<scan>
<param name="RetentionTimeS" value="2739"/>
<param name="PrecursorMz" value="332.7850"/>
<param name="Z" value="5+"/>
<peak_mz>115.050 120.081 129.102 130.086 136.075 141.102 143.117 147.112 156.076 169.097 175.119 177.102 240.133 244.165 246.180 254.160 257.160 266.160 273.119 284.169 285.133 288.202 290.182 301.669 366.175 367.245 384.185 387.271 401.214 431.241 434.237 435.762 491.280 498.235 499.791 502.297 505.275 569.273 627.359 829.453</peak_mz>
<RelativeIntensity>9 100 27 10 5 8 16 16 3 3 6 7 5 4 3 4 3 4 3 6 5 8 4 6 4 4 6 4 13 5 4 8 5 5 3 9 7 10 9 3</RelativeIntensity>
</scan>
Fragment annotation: {"b2-H2O++": 120.08, "y1-H2O": 129.10, "y1": 147.11, "b4": 401.21, "y1-NH3": 130.09, "internal GG": 115.05, "y5": 627.36, "y7++": 435.76, "y2": 284.17, "b4-NH3": 384.19, "internal FH": 285.13, "y8-NH3++": 491.28, "y3": 431.24, "b2-NH3": 240.13, "y2-H2O": 266.16, "internal TK[Methyl]": 244.17, "internal QSG": 273.12, "b2": 257.16, "y8++": 499.79}
Best match: KQSGFGGQTK[Methyl]PVFHK [probable]
Mods: methylation on K10
Formula: C76H118N22O20
Share of listed intensity explained: 66%
Observed mass: 1658.889 Da
Stretches of unproven order: K1-Q2, S3-G4, F5-G7, T9-K10, P11-V12

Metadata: Sample source (organism): Saccharomyces cerevisiae. Proteins were subjected to digestion with trypsin. MS used: Q Exactive.